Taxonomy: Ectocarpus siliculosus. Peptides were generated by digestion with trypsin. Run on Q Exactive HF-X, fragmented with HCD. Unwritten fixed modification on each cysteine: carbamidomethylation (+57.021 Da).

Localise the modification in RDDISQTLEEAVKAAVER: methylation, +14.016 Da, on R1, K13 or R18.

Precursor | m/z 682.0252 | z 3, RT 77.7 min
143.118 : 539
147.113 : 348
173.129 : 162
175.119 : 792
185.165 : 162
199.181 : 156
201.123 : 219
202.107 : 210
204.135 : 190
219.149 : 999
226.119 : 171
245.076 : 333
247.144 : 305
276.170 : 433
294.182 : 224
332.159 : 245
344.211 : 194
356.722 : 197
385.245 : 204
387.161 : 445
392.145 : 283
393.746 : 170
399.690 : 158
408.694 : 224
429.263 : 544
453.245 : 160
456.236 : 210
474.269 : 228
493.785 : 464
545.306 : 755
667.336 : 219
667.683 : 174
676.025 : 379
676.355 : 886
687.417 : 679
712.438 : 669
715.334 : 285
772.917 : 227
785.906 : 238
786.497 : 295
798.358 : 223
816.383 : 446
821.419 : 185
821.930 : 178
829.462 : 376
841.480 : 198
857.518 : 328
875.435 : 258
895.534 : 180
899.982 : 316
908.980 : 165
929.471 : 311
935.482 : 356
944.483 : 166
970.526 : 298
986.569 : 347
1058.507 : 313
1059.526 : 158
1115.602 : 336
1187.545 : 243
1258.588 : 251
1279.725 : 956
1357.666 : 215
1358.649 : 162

What is seen for y(1) at 175.119, y(5) at 545.306 and b(14)²⁺ at 785.906 fits K13 and does not fit R18. The signal assigned to y(8)²⁺ at 429.263, y(9)²⁺ at 493.785 and y(6) at 687.417 is compatible with K13 and not with R1. K13 is the site: RDDISQTLEEAVK[Methyl]AAVER.

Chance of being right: 90%
Marked peaks: 676.355 = parent-NH3³⁺, 175.119 = y(1), 545.306 = y(5), 687.417 = y(6), 429.263 = y(8)²⁺, 493.785 = y(9)²⁺, 816.383 = b(7), 387.161 = b(3), 676.025 = parent-H2O³⁺, 829.462 = y(15)²⁺, 935.482 = b(17)²⁺, 986.569 = y(9), 1115.602 = y(10), 857.518 = y(8), 1058.507 = b(9), 929.471 = b(8), 715.334 = b(6), 1258.588 = b(11), 1187.545 = b(10), 785.906 = b(14)²⁺, 474.269 = y(4), 772.917 = y(14)²⁺, 408.694 = b(7)²⁺, 201.123 = internal IS, 1357.666 = b(12), 456.236 = b(8)-H2O²⁺, 344.211 = y(6)²⁺, 821.419 = b(15)²⁺, 393.746 = y(7)²⁺, 944.483 = y(17)²⁺, 173.129 = internal IS-CO, 399.690 = b(7)-H2O²⁺